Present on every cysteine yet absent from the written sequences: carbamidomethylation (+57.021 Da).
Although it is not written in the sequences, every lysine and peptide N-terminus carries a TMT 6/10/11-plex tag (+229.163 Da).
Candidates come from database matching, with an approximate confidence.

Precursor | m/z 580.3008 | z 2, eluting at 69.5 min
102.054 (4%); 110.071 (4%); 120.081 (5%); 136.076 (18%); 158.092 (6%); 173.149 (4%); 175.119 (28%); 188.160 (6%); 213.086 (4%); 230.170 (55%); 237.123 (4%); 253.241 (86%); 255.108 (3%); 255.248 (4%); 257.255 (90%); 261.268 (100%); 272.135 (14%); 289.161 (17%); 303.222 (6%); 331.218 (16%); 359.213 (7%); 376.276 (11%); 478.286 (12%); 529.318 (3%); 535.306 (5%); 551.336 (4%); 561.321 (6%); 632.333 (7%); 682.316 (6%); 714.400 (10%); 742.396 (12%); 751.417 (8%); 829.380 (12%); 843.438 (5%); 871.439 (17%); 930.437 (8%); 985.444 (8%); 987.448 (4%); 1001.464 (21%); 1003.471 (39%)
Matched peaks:
175.119: y1
289.161: y2
682.316: y5
829.380: y6
331.218: b1
478.286: b2
742.396: b4
871.439: b5
158.092: y1-NH3
272.135: y2-NH3
561.321: b3-H2O
303.222: a1
551.336: a3
714.400: a4
843.438: a5
102.054: imm(E)
120.081: imm(F)
136.076: imm(Y)
230.170: intact tag
Assignment: TFTYENR
Confidence: confident, 99%
Alternative assignments: n/a
Molecular formula: C49[13C]4H79N12[15N]O16; Matched intensity: 37%; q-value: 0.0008; Order not shown by the fragments: T3-Y4

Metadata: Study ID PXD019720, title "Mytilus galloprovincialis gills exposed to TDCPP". Species: Mytilus galloprovincialis. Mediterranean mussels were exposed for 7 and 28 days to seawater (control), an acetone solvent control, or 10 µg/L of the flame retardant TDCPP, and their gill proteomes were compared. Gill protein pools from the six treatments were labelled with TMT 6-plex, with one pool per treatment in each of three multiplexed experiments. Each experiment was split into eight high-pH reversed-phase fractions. The sample: run type: fraction series; material: gills; mixed conditions: control, solvent control (acetone) and TDCPP 10 µg/L at 7 and 28 days; extract: high pH reversed-phase peptide fraction; fraction: fraction 3. Peptides were produced with trypsin as the protease. Measurements were performed with LTQ Orbitrap Elite as the instrument.